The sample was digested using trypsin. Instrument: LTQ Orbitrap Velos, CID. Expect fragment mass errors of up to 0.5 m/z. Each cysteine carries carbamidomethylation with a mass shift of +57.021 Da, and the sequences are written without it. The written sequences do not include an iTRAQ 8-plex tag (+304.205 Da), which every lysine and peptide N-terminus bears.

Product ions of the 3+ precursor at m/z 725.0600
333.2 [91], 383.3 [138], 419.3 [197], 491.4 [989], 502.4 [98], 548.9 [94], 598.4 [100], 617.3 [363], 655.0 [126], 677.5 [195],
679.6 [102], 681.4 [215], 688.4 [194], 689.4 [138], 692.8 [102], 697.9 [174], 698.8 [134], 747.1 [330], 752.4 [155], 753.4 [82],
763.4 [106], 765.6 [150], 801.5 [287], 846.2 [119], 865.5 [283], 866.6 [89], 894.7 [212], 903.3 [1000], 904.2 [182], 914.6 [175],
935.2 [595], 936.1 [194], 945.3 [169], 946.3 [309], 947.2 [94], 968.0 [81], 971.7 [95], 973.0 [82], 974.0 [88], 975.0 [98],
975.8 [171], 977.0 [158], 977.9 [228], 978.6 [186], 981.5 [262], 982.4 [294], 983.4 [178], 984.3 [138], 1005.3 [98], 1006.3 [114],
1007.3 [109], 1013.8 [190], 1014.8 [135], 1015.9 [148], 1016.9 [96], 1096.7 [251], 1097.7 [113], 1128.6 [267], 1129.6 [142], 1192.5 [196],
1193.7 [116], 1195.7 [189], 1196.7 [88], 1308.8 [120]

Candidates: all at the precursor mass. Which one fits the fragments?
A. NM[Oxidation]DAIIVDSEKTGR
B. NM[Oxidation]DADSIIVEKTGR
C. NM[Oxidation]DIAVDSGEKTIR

A, which is NM[Oxidation]DAIIVDSEKTGR. The counts of b and y ions that match are 20 for A, 9 for B and 7 for C.

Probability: 99%
Identified fragments: 333.2 y3 | 383.3 y4^2 | 419.3 b1 | 491.4 y6^2 | 548.9 y7^2 | 598.4 y8^2 | 655.0 y9^2 | 681.4 b3 | 747.1 y11^2 | 752.4 b4 | 753.4 b4 isotope | 765.6 y4 | 865.5 b5 | 866.6 b5 isotope | 894.7 y5 | 971.7 b12^2 | 978.6 b6 | 981.5 y6 | 1096.7 y7 | 1097.7 y7 isotope | 1195.7 y8 | 1196.7 y8 isotope | 1308.8 y9